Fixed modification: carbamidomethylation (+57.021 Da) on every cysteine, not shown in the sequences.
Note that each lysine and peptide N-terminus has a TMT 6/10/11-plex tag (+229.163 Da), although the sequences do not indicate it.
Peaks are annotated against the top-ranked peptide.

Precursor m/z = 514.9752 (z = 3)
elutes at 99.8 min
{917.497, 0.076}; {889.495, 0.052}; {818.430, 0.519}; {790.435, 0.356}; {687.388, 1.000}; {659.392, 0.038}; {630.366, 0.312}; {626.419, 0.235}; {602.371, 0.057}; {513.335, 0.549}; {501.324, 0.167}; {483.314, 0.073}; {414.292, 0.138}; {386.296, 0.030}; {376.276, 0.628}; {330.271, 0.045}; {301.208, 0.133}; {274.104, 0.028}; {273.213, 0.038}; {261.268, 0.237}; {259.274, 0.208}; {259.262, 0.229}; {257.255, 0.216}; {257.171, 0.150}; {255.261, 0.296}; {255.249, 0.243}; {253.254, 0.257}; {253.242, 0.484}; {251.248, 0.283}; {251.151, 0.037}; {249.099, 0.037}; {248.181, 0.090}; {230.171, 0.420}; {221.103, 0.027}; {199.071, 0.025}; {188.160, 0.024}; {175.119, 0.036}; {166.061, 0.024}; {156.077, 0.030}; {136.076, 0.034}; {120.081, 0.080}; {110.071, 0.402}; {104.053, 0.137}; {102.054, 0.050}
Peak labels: 687.388 b5+ | 376.276 y1+ | 513.335 y2+ | 818.430 b6+ | 230.171 cleaved tag | 110.071 H immonium | 790.435 a6+ | 630.366 b4+ | 626.419 y3+ | 501.324 b3+ | 257.171 y2++ | 414.292 b2+ | 104.053 M immonium | 301.208 b1+ | 917.497 b7+ | 483.314 b3-H2O+ | 602.371 a4+ | 102.054 E immonium | 273.213 a1+ | 659.392 a5+ | 251.151 internal-LH | 386.296 a2+ | 274.104 internal-SEG
Top hit: ALSEGMVLHK
Assignment confidence: 99%
Other possibilities: none in contention
PTMs: only the fixed ones
Chemical formula: C63[13C]8H121N15[15N]2O18S
Precursor mass error: +2.1 ppm
Explained intensity: 65%
Cleavages seen: 9 of 9
Observed mass: 1541.904 Da
Order taken from the database: none

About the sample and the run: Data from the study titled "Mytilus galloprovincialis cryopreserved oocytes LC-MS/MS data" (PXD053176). This sample is of Mytilus galloprovincialis origin. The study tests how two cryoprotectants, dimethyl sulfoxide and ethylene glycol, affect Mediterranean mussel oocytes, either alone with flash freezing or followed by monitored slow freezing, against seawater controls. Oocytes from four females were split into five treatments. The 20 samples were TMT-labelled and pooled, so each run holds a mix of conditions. Sample conditions: material: oocytes; multiplexed conditions: seawater control, DMSO 1.5 M, ethylene glycol 1.5 M, each cryoprotectant with flash freezing or monitored slow freezing; fraction: 6. Digestion: trypsin. Mass spectrometer used: LTQ Orbitrap Elite.